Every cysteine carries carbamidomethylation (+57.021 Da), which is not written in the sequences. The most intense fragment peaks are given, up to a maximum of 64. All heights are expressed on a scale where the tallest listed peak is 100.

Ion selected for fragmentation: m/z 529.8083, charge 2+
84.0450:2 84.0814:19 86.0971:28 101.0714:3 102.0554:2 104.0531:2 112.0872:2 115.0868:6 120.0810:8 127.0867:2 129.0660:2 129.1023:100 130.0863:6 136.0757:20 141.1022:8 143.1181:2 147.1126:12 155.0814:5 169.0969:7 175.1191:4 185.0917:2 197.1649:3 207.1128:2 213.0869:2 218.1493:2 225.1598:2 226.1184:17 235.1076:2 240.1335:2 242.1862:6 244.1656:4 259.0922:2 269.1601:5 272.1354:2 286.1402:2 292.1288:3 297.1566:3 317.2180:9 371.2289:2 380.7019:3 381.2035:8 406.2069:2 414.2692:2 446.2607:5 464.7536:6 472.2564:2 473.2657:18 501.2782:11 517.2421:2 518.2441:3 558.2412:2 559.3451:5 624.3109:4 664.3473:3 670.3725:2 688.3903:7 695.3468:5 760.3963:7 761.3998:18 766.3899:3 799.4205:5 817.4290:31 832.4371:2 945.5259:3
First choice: LKEEIEGLK 99%
Calculated mass: 1057.6019 Da; Precursor mass error: +0.1 ppm; Matched intensity: 58%; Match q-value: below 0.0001; Source protein: DUF465 domain-containing protein (CCNA_03400, A0A0H3CD62); Protein positions: 45-53; Species: Caulobacter vibrioides; Observed mass: 1057.602 Da; Order not fixed by the main ion series: none
Ion assignments: y1 147.1126, y3 317.2180, y4 446.2607, y5 559.3451, y6 688.3903, y7 817.4290, y8 945.5259, y8++ 473.2657, b2 242.1862, b3 371.2289, b7 799.4205, y1-H2O 129.1023, y1-NH3 130.0863, y6-H2O 670.3725, y8-NH3++ 464.7536, b2-NH3 225.1598, Imm-E-H2O 84.0450, Imm-K-NH3 84.0814, Imm-L/I 86.0971, Imm-E 102.0554

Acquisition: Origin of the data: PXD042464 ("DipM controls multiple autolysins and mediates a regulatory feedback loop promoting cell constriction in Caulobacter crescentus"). Species: Caulobacter vibrioides. Recorded for this sample: strain: NA1000 derivative; material: cells; extract: anti-FLAG co-immunoprecipitation after formaldehyde crosslinking. Digestion: trypsin. The spectra come from Q Exactive Plus, and fragmentation was by HCD.